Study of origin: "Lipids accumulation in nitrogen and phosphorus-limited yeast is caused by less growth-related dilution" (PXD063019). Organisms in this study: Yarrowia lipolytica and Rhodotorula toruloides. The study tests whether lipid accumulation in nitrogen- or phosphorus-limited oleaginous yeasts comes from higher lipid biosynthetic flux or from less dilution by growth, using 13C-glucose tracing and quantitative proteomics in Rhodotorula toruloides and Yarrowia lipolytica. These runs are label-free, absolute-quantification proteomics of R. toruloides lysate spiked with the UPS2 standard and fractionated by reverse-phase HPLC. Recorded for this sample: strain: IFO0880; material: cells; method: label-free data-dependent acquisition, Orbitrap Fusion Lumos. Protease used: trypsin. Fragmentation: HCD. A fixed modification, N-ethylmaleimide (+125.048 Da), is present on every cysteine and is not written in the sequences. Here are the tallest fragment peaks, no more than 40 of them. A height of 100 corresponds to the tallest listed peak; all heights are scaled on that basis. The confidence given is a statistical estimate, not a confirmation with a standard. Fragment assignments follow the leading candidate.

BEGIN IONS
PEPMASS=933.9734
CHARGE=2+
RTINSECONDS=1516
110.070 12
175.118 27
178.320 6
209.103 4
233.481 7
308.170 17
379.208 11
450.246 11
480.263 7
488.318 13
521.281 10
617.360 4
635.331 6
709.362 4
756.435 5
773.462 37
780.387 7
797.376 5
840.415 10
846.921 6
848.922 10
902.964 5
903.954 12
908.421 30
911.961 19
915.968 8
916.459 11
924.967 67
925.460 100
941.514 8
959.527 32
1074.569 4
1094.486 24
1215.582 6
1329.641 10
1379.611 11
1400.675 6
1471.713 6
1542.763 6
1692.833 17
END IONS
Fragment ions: y1 +R = 175.118 | y4 +TIV = 488.318 | y5 +E = 617.360 | y6 +R = 773.462 | y8 +AD = 959.527 | y9 +D = 1074.569 | y13^2 = 709.362 | y15^2 +AA = 780.387 | y16^2 +H = 848.922 | b3 +LGH = 308.170 | b4 +A = 379.208 | b5 +A = 450.246 | b6 +A = 521.281 | b7 +N = 635.331 | b10 +GTD = 908.421 | b12 +AD = 1094.486 | b14 +RE = 1379.611 | b16^2 +TI = 797.376 | b17 +V = 1692.833 | b17^2 = 846.921 | y6-NH3 = 756.435 | y8-H2O = 941.514 | y11-NH3 = 1215.582 | y12-NH3 = 1329.641 | y13-NH3 = 1400.675 | y14-NH3 = 1471.713 | y15-NH3 = 1542.763 | y16-NH3^2 = 840.415 | p-H2O^2 = 924.967 | p-NH3^2 = 925.460 | internal HA = 209.103 | imm H = 110.070
Match: LGHAAANGTDADRETIVR, 99%
Modifications: none; Calculated monoisotopic mass: 1865.9344 Da; Intensity explained: 87%; Backbone bonds with an ion: 13 of 17; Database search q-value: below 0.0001; From protein: acetylglutamate kinase (FGENESH: predicted gene_10.67, A0A0K3CIA0); Taxon: Rhodotorula toruloides; Neutral mass: 1865.932 Da